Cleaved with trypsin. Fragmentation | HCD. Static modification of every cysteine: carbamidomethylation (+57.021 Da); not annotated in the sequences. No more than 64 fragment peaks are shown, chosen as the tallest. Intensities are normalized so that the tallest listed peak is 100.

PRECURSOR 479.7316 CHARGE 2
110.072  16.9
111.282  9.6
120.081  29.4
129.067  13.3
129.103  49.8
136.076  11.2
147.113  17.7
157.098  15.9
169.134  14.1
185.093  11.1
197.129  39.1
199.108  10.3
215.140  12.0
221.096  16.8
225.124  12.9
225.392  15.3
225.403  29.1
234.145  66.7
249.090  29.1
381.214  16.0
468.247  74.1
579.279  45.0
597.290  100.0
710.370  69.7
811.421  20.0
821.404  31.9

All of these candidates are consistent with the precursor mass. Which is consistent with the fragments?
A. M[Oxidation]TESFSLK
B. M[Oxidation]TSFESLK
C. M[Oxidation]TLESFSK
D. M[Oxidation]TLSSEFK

Option: C; peptide: M[Oxidation]TLESFSK.

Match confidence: 99%
Ions assigned: imm(F) at 120.081, y(1)-H2O at 129.103, y(1) at 147.113, b(2)-CH4SO at 185.093, internal-TL-H2O at 197.129, internal-TL at 215.140, a(2) at 221.096, y(2) at 234.145, b(2) at 249.090, y(3) at 381.214, y(4) at 468.247, y(5)-H2O at 579.279, y(5) at 597.290, y(6) at 710.370, y(7) at 811.421